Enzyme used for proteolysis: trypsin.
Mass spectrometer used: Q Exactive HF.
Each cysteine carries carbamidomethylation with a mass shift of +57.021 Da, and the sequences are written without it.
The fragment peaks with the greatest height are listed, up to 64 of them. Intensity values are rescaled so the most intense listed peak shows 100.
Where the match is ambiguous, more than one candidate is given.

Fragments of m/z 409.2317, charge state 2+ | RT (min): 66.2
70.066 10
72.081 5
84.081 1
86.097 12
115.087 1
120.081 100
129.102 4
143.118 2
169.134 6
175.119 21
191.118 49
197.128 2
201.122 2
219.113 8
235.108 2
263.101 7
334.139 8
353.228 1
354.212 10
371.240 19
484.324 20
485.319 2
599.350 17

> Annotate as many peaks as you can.
y1 = 175.12 | y3 = 371.24 | y4 = 484.32 | y5 = 599.35 | b2 = 219.11 | b3 = 334.14 | y3-H2O = 353.23 | y3-NH3 = 354.21 | a2 = 191.12 | internal-PV-CO = 169.13 | internal-PV = 197.13 | internal-FD-CO = 235.11 | internal-FD = 263.10 | imm(P) = 70.07 | imm(V) = 72.08 | imm(L/I) = 86.10 | imm(F) = 120.08

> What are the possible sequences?
AFDLPVR
Reliability: almost certain
Next best: none in contention

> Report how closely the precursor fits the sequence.
By calculation the m/z is 409.2320, which means an error of -0.7 ppm.

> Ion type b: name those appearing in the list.
b2 and b3.

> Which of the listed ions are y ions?
y1, y3, y4 and y5.